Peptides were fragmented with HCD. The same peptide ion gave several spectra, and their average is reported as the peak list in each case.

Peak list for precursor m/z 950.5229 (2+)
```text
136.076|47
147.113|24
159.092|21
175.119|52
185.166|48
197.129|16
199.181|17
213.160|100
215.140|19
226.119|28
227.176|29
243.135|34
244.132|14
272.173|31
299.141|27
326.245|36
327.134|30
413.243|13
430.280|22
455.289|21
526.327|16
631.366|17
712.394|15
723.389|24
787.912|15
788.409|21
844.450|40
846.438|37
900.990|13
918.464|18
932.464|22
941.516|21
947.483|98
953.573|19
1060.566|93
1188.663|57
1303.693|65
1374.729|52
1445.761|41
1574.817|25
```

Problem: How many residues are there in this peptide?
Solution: 18 residues in total.

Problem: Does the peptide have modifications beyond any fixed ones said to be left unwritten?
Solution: None to report.

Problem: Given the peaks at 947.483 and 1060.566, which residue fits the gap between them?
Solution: The spacing comes out at 113.083. That corresponds to leucine or isoleucine (L/I), residue mass 113.084.

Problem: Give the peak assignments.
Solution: [(175.119, "y1"), (185.166, "a2"), (197.129, "int LT-H2O"), (199.181, "int LL-CO"), (213.160, "b2"), (215.140, "int LT"), (227.176, "int LL"), (243.135, "int LE"), (244.132, "int DK"), (326.245, "b3"), (430.280, "y4"), (455.289, "b4"), (526.327, "b5"), (712.394, "b7"), (723.389, "y14²⁺"), (787.912, "y15²⁺"), (788.409, "y15²⁺ iso1"), (844.450, "y16²⁺"), (846.438, "y8"), (900.990, "y17²⁺"), (941.516, "precursor-H2O²⁺"), (947.483, "y9"), (953.573, "b9"), (1060.566, "y10"), (1188.663, "y11"), (1303.693, "y12"), (1374.729, "y13"), (1445.761, "y14"), (1574.817, "y15")]

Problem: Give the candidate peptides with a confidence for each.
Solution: VLLEAADKLTTDAEALAR
Posterior probability: 0.99

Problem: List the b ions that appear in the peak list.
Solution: b2, b3, b4, b5, b7 and b9.

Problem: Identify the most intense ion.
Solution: Peak m/z 213.160 -> b2: the first 2 residues (VL), charge 1+.

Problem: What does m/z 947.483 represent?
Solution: The ion y9 gives the peak at m/z 947.483; it corresponds to the last 9 residues (TTDAEALAR), charge 1+.

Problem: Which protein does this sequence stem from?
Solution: Probable HTH-type transcriptional regulator YhaJ (yhaJ, P67660), residues 76 to 93.